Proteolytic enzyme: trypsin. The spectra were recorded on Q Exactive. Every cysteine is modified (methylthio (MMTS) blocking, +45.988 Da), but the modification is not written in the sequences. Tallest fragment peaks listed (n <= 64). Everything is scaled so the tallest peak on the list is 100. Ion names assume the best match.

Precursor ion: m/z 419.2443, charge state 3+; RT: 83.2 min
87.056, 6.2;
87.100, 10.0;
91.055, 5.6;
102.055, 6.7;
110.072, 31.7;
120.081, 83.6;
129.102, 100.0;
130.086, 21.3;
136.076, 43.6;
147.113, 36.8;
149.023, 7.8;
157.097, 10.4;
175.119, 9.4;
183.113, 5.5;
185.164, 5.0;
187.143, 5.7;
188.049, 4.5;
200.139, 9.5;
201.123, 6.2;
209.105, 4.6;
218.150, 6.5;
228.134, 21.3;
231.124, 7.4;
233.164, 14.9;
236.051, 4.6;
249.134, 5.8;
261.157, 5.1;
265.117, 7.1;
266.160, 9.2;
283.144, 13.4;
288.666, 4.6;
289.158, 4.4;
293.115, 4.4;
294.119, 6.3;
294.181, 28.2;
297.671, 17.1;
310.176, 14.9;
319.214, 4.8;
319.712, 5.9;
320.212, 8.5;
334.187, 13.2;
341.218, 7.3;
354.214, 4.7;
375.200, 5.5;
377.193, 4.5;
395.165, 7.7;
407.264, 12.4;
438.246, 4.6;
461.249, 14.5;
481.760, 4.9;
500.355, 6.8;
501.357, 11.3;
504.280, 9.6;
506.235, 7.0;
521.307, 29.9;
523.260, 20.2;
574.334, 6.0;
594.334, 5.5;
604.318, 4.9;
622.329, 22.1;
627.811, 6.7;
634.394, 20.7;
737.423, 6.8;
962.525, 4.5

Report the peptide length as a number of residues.
Peptide length = 11 residues.

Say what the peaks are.
87.056 -> N immonium; 102.055 -> E immonium; 110.072 -> H immonium; 120.081 -> F immonium; 129.102 -> y1-18; 130.086 -> y1-17; 147.113 -> y1; 200.139 -> int LN-28; 209.105 -> int HA; 228.134 -> int LN; 249.134 -> b2-17; 261.157 -> y4^2; 266.160 -> b2; 294.181 -> y2; 341.218 -> int LNL; 375.200 -> int NLF; 377.193 -> b4-17; 395.165 -> int HAGE; 407.264 -> y3; 504.280 -> y4-17; 506.235 -> b5-17; 521.307 -> y4; 523.260 -> b5; 594.334 -> a6; 604.318 -> b6-18; 622.329 -> b6; 634.394 -> y5

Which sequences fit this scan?
KHAGEVLNLFK
Match probability: 99%

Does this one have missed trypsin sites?
The sequence shows 1: after K1.

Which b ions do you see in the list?
b2, b5 and b6.

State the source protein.
Multisite-specific tRNA:(cytosine-C(5))-methyltransferase (NCL1, P38205), residues 74 to 84.

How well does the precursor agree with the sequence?
The calculated m/z comes out at 419.2434, for an error of +2.1 ppm.